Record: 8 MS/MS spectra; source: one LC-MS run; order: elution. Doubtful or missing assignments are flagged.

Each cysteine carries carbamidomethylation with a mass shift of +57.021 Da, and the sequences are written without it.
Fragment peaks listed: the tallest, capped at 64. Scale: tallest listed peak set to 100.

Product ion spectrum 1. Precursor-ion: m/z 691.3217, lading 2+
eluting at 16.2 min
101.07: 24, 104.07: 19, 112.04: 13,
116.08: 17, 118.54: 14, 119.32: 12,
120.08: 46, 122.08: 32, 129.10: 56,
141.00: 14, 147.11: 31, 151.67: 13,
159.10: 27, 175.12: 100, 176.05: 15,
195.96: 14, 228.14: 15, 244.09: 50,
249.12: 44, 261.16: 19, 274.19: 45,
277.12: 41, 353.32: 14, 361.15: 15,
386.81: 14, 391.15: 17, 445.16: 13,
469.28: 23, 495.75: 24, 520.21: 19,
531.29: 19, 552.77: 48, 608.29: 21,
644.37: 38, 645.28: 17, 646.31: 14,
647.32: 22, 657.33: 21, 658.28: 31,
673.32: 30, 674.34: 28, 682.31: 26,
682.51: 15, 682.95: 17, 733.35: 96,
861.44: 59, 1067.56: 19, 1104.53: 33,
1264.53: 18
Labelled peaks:
175.12,y1 +R
274.19,y2 +V
531.29,y4 +QE
646.31,y5 +D
733.35,y6 +S
861.44,y7 +K
495.75,y8^2 +E
1104.53,y9 +N
552.77,y9^2
277.12,b2 +FE
520.21,b4 +NE
608.29,y10-18^2
249.12,a2
682.31,prec-17^2
244.09,internal EN
101.07,imm. Q
120.08,imm. F
Proposed sequence: FENEKSDQEVR at M+1
P(correct): 0.99
Other contenders: none in contention
Mods: none

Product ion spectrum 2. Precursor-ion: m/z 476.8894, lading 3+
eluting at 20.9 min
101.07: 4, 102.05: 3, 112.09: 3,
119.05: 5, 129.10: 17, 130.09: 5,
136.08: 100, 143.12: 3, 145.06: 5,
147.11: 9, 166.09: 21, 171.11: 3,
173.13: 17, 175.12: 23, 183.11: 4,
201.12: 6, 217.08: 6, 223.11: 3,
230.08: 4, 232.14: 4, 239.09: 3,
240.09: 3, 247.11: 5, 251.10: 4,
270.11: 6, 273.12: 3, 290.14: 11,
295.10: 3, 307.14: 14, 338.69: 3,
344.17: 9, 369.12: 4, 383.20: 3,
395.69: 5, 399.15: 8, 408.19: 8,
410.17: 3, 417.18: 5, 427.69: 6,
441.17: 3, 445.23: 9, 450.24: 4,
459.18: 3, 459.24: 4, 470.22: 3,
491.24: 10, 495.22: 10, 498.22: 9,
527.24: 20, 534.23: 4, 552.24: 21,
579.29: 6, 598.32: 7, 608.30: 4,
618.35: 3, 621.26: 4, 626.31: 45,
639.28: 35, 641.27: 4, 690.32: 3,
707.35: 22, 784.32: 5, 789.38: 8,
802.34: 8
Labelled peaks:
147.11,y1 +K
307.14,y2 +C
408.19,y3 +T
495.22,y4 +S
552.24,y5 +G
639.28,y6 +S
802.34,y7 +Y
527.24,b5
626.31,b6 +V
789.38,b7 +Y
641.27,b12^2
129.10,y1-18
130.09,y1-17
534.23,y5-18
621.26,y6-18
784.32,y7-18
608.30,b6-18
598.32,a6
145.06,internal SG
223.11,internal YS-28
251.10,internal YS
270.11,internal PGD
399.15,internal PGDE
498.22,internal PGDEV
102.05,imm. E
136.08,imm. Y
Proposed sequence: KPGDEVYSGSTCK at M+1
P(correct): 0.99
Other contenders: none in contention
Mods: only the fixed ones

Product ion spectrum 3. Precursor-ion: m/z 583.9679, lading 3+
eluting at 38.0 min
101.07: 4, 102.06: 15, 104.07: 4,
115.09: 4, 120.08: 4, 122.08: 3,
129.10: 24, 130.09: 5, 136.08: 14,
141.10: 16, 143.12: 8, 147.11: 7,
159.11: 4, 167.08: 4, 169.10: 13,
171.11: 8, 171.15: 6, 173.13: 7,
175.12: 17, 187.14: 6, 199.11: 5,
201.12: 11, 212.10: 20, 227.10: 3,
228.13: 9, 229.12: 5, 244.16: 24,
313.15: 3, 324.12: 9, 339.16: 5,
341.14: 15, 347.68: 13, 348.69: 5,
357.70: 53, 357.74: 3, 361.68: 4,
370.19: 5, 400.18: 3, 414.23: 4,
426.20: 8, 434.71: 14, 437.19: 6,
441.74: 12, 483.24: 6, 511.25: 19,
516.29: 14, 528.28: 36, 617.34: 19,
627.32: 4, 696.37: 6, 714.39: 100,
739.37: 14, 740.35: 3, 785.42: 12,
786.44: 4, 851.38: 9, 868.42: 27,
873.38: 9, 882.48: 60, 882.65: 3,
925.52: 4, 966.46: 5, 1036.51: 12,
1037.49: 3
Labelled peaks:
175.12,y1 +R
516.29,y4 +NVQ
617.34,y5 +T
714.39,y6 +P
357.70,y6^2
785.42,y7 +A
882.48,y8 +P
441.74,y8^2
414.23,b4
528.28,b5 +N
739.37,b7 +PN
370.19,b7^2
868.42,b8 +E
434.71,b8^2
483.24,b9^2 +P
1036.51,b10 +A
696.37,y6-18
348.69,y6-18^2
227.10,b2-17
199.11,b4-17^2
511.25,b5-17
361.68,b7-17^2
426.20,b8-17^2
141.10,internal PA-28
143.12,internal GL-28
169.10,internal PA
171.11,internal GL
212.10,internal NP
228.13,internal LN
313.15,internal PTN
341.14,internal PNE
400.18,internal N[Deamidated]GLN
101.07,imm. Q
102.06,imm. E
Proposed sequence: KN[Deamidated]GLNPNEPAPTNVQR
P(correct): 0.98
Other contenders: none in contention
Mods: deamidation on N2

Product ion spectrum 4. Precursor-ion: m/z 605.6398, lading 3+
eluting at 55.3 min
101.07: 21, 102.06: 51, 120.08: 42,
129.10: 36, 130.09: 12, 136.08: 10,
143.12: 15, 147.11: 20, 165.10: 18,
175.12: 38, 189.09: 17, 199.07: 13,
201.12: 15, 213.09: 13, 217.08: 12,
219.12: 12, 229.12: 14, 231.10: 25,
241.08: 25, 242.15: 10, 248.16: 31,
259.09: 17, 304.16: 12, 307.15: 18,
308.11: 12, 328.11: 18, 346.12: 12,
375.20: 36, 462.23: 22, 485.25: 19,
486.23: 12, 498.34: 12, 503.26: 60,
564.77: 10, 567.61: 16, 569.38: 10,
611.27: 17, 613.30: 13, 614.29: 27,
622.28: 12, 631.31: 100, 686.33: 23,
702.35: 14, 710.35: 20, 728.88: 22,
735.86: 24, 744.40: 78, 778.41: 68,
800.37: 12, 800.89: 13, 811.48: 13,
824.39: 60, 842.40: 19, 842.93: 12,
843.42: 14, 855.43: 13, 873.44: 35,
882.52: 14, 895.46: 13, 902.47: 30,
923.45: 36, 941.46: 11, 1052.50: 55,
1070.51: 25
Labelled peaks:
175.12,y1 +R
304.16,y2 +E
375.20,y3 +A
503.26,y4 +Q
631.31,y5 +Q
744.40,y6 +I
873.44,y7 +E
728.88,y12^2
778.41,y13^2 +V
842.93,y14^2 +E
259.09,b2 +EE
842.40,b7
941.46,b8 +V
1070.51,b9 +E
485.25,y4-18
486.23,y4-17
613.30,y5-18
614.29,y5-17
307.15,y5-18^2
855.43,y7-18
241.08,b2-18
611.27,b5-18
710.35,b6-18
824.39,b7-18
923.45,b8-18
462.23,b8-18^2
1052.50,b9-18
102.06,a1
231.10,a2
201.12,internal EV-28
229.12,internal EV
242.15,internal IQ
101.07,imm. Q
Proposed sequence: EEVDRVNVEIQQAER at M+1
P(correct): 0.99
Other contenders: none in contention
Mods: none; Species: Marchantia polymorpha

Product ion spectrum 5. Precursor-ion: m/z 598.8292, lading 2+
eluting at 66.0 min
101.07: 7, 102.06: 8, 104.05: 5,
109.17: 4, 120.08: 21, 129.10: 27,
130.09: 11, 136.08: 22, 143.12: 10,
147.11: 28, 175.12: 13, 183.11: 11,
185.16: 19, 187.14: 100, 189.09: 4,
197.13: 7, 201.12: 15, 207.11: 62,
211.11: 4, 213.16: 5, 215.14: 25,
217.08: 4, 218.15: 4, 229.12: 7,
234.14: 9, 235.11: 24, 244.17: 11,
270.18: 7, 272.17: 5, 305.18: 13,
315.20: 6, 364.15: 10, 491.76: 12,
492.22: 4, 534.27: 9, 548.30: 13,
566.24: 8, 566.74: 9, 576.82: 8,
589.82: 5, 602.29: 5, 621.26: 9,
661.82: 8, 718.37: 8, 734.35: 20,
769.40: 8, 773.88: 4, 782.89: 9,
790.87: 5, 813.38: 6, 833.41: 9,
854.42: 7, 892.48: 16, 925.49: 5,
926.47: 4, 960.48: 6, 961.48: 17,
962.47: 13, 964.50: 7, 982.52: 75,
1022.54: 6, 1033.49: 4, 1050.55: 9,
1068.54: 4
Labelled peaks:
147.11,y1 +K
218.15,y2 +A
305.18,y3 +S
769.40,y7
925.49,y9 +GV
982.52,y10 +G
491.76,y10^2
548.30,y11^2 +I
215.14,b2 +TI
892.48,b9
1050.55,b11 +SA
129.10,y1-18
130.09,y1-17
201.12,y2-17
964.50,y10-18
197.13,b2-18
187.14,a2
244.17,a3
1022.54,a11
589.82,prec-18^2
185.16,internal VL-28
213.16,internal VL
270.18,internal GVL
Proposed sequence: TIGGVLLTDSAK and a sodium ion in place of a proton (+21.982 Da), position not fixed by the fragments
P(correct): 0.90
Other contenders: none in contention
Species: Marchantia polymorpha

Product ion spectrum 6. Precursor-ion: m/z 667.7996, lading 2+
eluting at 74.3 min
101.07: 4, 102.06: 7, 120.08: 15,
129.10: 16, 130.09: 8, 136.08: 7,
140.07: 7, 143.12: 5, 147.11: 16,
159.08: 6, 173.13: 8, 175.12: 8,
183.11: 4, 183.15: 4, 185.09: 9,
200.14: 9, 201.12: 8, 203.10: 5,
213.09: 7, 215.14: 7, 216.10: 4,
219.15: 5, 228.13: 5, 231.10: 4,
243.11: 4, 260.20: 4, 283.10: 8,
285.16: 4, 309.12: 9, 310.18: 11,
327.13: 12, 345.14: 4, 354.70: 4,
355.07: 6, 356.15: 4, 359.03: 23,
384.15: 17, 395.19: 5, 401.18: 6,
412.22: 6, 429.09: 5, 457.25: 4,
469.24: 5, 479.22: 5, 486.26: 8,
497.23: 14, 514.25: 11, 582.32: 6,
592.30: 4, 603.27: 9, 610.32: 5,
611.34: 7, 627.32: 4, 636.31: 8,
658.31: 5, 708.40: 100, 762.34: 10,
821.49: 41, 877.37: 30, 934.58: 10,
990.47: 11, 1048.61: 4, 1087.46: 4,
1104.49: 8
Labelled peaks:
147.11,y1 +K
310.18,y2 +Y
457.25,y3 +F
762.34,y5 +W[Dioxidation]S
877.37,y6 +D
990.47,y7 +I
1104.49,y8 +N
603.27,y9^2 +T
231.10,b2 +ET
345.14,b3 +N
129.10,y1-18
130.09,y1-17
1087.46,y8-17
213.09,b2-18
327.13,b3-18
102.06,a1
203.10,a2
120.08,imm. F
136.08,imm. Y
Proposed sequence: ETNIDW[Dioxidation]SFYK
P(correct): 0.85
Other contenders: none in contention
Mods: dioxidation on W6; Species: Marchantia polymorpha

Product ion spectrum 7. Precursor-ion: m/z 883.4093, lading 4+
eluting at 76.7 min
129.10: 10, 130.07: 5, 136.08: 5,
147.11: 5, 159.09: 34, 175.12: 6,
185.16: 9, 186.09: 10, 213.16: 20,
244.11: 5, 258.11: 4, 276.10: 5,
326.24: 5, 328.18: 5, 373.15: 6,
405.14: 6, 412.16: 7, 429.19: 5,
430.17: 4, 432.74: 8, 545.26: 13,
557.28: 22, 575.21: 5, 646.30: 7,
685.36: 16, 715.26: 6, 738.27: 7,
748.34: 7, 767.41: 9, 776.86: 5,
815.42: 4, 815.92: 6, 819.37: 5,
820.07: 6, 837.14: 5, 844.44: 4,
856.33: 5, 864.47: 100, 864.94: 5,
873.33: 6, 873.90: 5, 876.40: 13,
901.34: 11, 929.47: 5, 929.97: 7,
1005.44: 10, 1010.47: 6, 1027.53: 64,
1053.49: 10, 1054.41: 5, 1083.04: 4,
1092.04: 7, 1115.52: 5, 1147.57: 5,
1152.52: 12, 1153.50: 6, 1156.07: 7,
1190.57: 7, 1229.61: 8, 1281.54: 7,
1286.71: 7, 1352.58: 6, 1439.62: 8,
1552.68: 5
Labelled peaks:
147.11,y1 +K
545.26,y5
646.30,y6 +T
844.44,y8 +VV
815.42,y15^2
864.94,y16^2 +V
929.47,y17^2 +E
1027.53,y19^2 +PV
685.36,y19^3
1092.04,y20^2 +E
1156.07,y21^2 +Q
1229.61,y22^2 +M[Oxidation]
820.07,y22^3
1010.47,y28^3
373.15,b3 +AN[Deamidated]W
430.17,b4 +G
129.10,y1-18
1083.04,y20-18^2
1147.57,y21-17^2
412.16,b4-18
1054.41,b11-18
328.18,internal VEV
405.14,internal M[Oxidation]QE
159.09,imm. W
815.92,y15^2 13C
929.97,y17^2 13C
Proposed sequence: AN[Deamidated]WGADGDQGVM[Oxidation]QEPVEVAAKEEEKVVTPGEDK at M+1
P(correct): 0.70
Other contenders: ANWGADGDQ[Deamidated]GVM[Oxidation]QEPVEVAAKEEEKVVTPGEDK at M+1 [0.15]; ANWGADGDQGVM[Oxidation]QEPVEVAAKEEEKVVTPGEDK at M+2 [0.05]
The extra dalton could be deamidation or an isotope peak.
Species: Marchantia polymorpha

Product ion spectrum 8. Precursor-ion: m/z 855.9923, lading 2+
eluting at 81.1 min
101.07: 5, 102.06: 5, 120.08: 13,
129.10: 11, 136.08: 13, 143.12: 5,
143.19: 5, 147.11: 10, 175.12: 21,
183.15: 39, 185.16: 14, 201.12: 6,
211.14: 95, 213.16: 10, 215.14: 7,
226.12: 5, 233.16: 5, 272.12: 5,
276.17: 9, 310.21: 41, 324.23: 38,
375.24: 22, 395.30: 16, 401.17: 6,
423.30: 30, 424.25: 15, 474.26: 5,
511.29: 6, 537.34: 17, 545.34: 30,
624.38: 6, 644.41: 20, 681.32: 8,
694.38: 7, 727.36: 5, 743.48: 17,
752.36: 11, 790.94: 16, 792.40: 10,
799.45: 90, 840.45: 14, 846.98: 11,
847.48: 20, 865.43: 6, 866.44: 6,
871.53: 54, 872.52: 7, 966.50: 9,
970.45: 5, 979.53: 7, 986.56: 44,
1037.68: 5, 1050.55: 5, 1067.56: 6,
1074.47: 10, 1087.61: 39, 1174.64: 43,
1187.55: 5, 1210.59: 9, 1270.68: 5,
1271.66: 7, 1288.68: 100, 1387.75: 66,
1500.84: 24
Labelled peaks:
175.12,y1 +R
276.17,y2 +T
375.24,y3 +V
545.34,y5 +GI
644.41,y6 +V
743.48,y7 +V
871.53,y8 +Q
986.56,y9 +N[Deamidated]
1087.61,y10 +T
1174.64,y11 +S
1288.68,y12 +N
1387.75,y13 +V
694.38,y13^2
1500.84,y14 +I
799.45,y15^2 +P
211.14,b2 +IP
324.23,b3 +I
423.30,b4 +V
537.34,b5 +N
840.45,b8 +STN[Deamidated]
1067.56,b10 +QV
1270.68,y12-18
1271.66,y12-17
790.94,y15-17^2
1050.55,b10-17
183.15,a2
395.30,a4
846.98,prec-18^2
847.48,prec-17^2
185.16,internal IV-28
201.12,internal VT
213.16,internal IV
310.21,internal PIV
424.25,internal PIVN
511.29,internal PIVNS
101.07,imm. Q
Proposed sequence: IPIVNSTN[Deamidated]QVVGIVTR
P(correct): 0.98
Other contenders: none in contention
Mods: deamidation on N8

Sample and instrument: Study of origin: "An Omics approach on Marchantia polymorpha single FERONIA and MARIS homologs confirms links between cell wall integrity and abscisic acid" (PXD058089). Derived from Marchantia polymorpha. Recorded for this sample: run type: fraction series; material: thallus with rhizoids; pooled conditions: Tak-1, Tak-2, Mpfer-1, Mpmri-1; extract: strong cation exchange fractionation; fraction: SCX fraction 6. The protease used was trypsin. The fragmentation method was HCD, and the measurements were made on Q Exactive Plus.